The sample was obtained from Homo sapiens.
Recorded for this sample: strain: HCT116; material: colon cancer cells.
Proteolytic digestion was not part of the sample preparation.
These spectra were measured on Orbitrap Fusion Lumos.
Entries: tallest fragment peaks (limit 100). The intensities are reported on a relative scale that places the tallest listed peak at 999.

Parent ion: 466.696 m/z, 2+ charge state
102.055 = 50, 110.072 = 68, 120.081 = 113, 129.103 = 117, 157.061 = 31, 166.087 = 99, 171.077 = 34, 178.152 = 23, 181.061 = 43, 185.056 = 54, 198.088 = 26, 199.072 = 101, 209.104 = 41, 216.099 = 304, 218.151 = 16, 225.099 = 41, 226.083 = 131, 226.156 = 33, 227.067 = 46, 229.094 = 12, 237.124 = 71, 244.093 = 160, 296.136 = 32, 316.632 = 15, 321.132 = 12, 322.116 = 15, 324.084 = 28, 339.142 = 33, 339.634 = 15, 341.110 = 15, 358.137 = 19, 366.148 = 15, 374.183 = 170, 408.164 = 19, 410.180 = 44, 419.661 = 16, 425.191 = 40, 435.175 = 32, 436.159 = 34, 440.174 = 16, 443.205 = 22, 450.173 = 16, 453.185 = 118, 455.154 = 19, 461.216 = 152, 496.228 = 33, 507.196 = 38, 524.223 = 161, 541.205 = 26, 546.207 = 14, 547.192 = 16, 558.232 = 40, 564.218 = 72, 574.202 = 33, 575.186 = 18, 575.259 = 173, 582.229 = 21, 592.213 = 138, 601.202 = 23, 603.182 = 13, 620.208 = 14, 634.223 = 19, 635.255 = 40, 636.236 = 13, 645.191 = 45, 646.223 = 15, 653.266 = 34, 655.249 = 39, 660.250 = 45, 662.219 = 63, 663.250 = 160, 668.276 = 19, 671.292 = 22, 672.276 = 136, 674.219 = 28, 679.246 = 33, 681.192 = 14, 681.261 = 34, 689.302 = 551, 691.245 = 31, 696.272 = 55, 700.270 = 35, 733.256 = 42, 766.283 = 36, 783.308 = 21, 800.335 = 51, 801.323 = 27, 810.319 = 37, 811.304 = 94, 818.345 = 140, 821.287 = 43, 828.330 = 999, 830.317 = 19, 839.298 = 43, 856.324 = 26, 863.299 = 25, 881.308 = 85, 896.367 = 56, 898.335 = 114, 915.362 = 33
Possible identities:
  NENNSHAF (99%)
Formula: C38H53N13O15
Monoisotopic mass: 931.3784 Da
Bonds covered: 7 of 7
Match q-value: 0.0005
Stretches of unproven order: none
Marked peaks: 102.055: imm E; 110.072: imm H; 120.081: imm F; 166.087: y1; 216.099: a2; 226.083: b2-H2O; 227.067: b2-NH3; 237.124: y2; 244.093: b2; 296.136: internal SHA; 321.132: internal NSH-H2O; 339.142: internal NSH; 339.634: b6-H2O++; 341.110: b3-NH3; 358.137: b3; 374.183: y3; 410.180: internal NSHA; 443.205: y4-H2O; 453.185: internal NNSH; 455.154: b4-NH3; 461.216: y4; 541.205: b5-H2O; 558.232: y5-NH3; 575.259: y5; 668.276: a6; 671.292: y6-H2O; 672.276: y6-NH3; 679.246: b6-NH3; 689.302: y6; 696.272: b6; 800.335: y7-H2O; 801.323: y7-NH3; 818.345: y7